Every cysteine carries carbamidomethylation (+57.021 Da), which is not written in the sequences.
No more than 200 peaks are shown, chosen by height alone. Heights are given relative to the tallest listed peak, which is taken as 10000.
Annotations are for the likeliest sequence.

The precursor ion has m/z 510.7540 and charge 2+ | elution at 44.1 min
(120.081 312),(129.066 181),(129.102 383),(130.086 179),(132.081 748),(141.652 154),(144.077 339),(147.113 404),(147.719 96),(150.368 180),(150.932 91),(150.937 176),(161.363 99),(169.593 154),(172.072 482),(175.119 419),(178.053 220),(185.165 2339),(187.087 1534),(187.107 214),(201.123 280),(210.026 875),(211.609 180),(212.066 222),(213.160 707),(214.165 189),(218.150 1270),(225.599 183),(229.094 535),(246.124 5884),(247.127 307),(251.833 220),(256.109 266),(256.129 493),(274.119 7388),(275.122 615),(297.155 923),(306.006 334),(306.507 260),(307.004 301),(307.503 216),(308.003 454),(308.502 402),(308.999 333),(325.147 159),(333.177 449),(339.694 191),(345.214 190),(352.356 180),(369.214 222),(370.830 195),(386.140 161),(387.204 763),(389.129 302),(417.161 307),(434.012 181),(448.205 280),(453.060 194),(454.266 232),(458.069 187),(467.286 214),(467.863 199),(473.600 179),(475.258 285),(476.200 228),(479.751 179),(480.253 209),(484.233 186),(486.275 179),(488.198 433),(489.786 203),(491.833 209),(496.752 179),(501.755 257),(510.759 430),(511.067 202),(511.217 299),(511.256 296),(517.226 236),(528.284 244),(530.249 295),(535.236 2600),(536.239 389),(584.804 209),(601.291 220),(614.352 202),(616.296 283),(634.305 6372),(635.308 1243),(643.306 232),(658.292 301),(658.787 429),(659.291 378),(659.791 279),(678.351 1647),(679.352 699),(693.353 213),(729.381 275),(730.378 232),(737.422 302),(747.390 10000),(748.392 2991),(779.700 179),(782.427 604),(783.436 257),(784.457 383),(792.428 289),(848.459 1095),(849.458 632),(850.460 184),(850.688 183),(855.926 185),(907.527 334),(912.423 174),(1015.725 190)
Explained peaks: {"147.113": "y(1)", "218.150": "y(2)", "333.177": "y(3)", "448.205": "y(4)", "535.236": "y(5)", "634.305": "y(6)", "747.390": "y(7)", "274.119": "b(2)", "387.204": "b(3)", "486.275": "b(4)", "129.102": "y(1)-H2O", "130.086": "y(1)-NH3", "201.123": "y(2)-NH3", "517.226": "y(5)-H2O", "616.296": "y(6)-H2O", "729.381": "y(7)-H2O", "256.109": "b(2)-H2O", "246.124": "a(2)", "185.165": "IV-CO internal", "187.107": "VS internal", "213.160": "IV internal", "389.129": "SDDA internal", "417.161": "VSDD internal", "214.165": "IV internal iso1", "247.127": "a(2) iso1", "275.122": "b(2) iso1", "536.239": "y(5) iso1", "635.308": "y(6) iso1", "730.378": "y(7)-H2O iso1", "748.392": "y(7) iso1"}
Call: SWIVSDDAK
Estimated confidence: 99%
Competing matches: none close
Modified residues: none; Chemical formula: C45H69N11O16; Calculated monoisotopic mass: 1019.4924 Da; Precursor mass error: +1.0 ppm; Bond coverage: 7 of 8; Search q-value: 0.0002; Protein match: Peptide ABC transporter, periplasmic peptide-binding protein (cbdbA1463, A0A916P006); Position in protein: 91-99; Taxon: Dehalococcoides mccartyi; Neutral mass: 1019.493 Da; Order not fixed by the main ion series: S1-W2

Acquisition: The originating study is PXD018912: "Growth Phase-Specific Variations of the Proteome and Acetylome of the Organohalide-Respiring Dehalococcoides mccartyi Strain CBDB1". The sample is from Dehalococcoides mccartyi CBDB1. Experimental condition: strain: CBDB1; material: cells; medium: carbonate-buffered synthetic medium with acetate, hydrogen and 1,2,3-trichlorobenzene. enzyme=trypsin.